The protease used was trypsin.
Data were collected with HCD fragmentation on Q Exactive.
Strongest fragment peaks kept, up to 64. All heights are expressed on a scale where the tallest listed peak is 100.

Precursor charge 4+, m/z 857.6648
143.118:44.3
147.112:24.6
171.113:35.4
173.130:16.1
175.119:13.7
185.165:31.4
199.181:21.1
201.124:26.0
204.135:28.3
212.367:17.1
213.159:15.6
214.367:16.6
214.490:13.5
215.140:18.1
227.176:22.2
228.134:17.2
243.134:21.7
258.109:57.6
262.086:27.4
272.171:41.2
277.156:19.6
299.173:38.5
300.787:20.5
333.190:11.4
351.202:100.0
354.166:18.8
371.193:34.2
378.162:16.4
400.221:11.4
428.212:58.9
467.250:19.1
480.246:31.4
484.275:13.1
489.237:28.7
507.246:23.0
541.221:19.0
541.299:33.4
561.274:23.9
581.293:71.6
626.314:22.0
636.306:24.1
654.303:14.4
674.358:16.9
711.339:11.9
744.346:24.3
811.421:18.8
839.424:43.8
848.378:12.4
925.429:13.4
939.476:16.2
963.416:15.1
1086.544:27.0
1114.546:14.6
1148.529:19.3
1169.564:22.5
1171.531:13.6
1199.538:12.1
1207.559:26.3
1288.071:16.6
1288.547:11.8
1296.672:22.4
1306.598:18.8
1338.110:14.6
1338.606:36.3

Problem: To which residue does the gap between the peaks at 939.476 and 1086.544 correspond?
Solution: It works out to 147.068, which fits phenylalanine (F) (residue mass 147.068).

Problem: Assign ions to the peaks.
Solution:
- a2+, 143.118
- y1+, 147.112
- b2+, 171.113
- b3+, 299.173
- int. QEL, 371.193
- a4+, 400.221
- b4+, 428.212
- int. QELL, 484.275
- b5+, 541.299
- y5+, 561.274
- y6+, 674.358
- y7+, 811.421
- y24+++, 925.429
- y8+, 939.476
- y9+, 1086.544
- y19++, 1114.546
- b21++, 1171.531
- y21++, 1207.559
- y11+, 1296.672
- y23++, 1338.110
- y23++ 13C, 1338.606

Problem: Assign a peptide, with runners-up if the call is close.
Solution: AVQELLVTC(cam)GEDTADRPEM(ox)PIFQHIGYGHK
Posterior probability: 99%
Lower-ranked matches: none close

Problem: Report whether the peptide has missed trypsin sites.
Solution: Zero missed sites.

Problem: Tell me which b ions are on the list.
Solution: b2, b3, b4, b5 and b21.